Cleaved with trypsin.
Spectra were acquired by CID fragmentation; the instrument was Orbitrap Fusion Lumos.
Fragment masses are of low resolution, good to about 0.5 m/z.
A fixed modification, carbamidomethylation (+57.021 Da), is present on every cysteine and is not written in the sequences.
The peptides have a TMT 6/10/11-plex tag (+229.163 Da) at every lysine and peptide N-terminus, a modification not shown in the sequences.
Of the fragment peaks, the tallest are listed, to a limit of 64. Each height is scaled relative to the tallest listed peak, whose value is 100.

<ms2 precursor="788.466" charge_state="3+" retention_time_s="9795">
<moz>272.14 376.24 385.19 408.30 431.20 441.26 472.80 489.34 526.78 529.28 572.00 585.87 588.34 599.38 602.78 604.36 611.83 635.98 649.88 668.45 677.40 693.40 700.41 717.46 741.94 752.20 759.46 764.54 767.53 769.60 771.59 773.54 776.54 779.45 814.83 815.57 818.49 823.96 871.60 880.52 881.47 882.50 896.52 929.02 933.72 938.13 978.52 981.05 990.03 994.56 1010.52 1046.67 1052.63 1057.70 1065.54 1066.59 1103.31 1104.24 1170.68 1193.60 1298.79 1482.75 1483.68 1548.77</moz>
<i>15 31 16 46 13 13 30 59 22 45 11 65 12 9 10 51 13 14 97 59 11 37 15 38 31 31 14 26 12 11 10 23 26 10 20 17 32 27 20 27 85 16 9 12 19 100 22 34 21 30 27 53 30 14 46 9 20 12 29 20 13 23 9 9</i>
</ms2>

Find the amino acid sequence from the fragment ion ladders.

The 3+ precursor at m/z 788.466 corresponds to a neutral mass of 2362.376 Da.

y fragments, read from the C-terminus, starting with one water and one proton (19.018):
y1 376.24: +357.22 = K(+229.16)
y2 489.34: +113.10 = L/I
y3 604.36: +115.02 = D
y4 717.46: +113.10 = L/I
y5 818.49: +101.03 = T
y6 978.52: +160.03 = C(+57.02)
y7 1065.54: +87.02 = S
y8 1193.60: +128.06 = Q
y? 1548.77: +355.17 = a gap of unknown composition
Delta (MH+ - last y): 814.61 = a gap of unknown composition

b series | from N-terminus | start H+ (1.007):
b? 1057.70: +1056.69 = a gap of unknown composition
b? 1170.68: +112.98 = L/I
b? 1298.79: +128.11 = Q

b 1057.70 plus y 1548.77 differs from the neutral mass plus two protons by 242.08 = a gap, perhaps E + L/I, or N + Q

These steps get as far as <gap 814.61><gap 242.08>LQSCTLDLK, leaving the gaps open. I and L are not distinguished.

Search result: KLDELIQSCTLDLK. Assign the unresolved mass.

The gap of 814.61 is (tmt)-K(tmt)LD, calculated 814.532.
The gap of 242.08 is EL, calculated 242.127.
Calculated mass 2362.375 Da; observed 2362.376 Da.

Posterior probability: 99%
Annotation: 938.13 -> b(12)^2+ | 649.88 -> b(7)^2+ | 585.87 -> b(6)^2+ | 489.34 -> y(2) | 604.36 -> y(3) | 1065.54 -> y(7) | 408.30 -> b(3)^2+ | 529.28 -> b(5)^2+ | 717.46 -> y(4) | 693.40 -> b(8)^2+ | 818.49 -> y(5) | 376.24 -> y(1) | 472.80 -> b(4)^2+ | 994.56 -> b(13)^2+ | 1170.68 -> b(6) | 880.52 -> b(11)^2+ | 764.54 -> b(9)-H2O^2+ | 773.54 -> b(9)^2+ | 978.52 -> y(6) | 1193.60 -> y(8) | 871.60 -> b(11)-H2O^2+ | 700.41 -> b(2) or y(4)-NH3 | 1057.70 -> b(5) | 1298.79 -> b(7) | 588.34 -> y(8)-H2O^2+ | 929.02 -> b(12)-H2O^2+ | 1548.77 -> y(11) | 1066.59 -> y(7) 13C